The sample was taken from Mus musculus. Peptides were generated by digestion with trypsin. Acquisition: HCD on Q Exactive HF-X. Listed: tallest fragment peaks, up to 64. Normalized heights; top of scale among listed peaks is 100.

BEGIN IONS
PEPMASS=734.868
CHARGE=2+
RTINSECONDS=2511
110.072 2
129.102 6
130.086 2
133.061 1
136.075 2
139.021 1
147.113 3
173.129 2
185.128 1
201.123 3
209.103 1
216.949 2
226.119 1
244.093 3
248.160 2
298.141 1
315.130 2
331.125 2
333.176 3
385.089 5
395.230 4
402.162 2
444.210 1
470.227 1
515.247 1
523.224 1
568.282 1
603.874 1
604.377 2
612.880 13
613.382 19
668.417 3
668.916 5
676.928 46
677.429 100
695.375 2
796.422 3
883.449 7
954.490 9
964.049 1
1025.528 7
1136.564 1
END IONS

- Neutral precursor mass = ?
  1467.721 Da, which is the difference m/z − 1.00728 multiplied by 2.

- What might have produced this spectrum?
  LSDQAASTNSVFTK
Est. probability: 0.99

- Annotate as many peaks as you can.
  y1 = 147.113, y2 = 248.160, y3 = 395.230, y6 = 695.375, y7 = 796.422, y8 = 883.449, y9 = 954.490, y10 = 1025.528, b2 = 201.123, b4 = 444.210, b5 = 515.247, y1-H2O = 129.102, y1-NH3 = 130.086, y11-NH3 = 1136.564, b3-H2O = 298.141, a2 = 173.129

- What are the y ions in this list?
  y1, y2, y3, y6, y7, y8, y9 and y10.

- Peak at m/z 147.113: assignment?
  Peak at m/z 147.113, assigned y1: the last residue (K), charge 1+.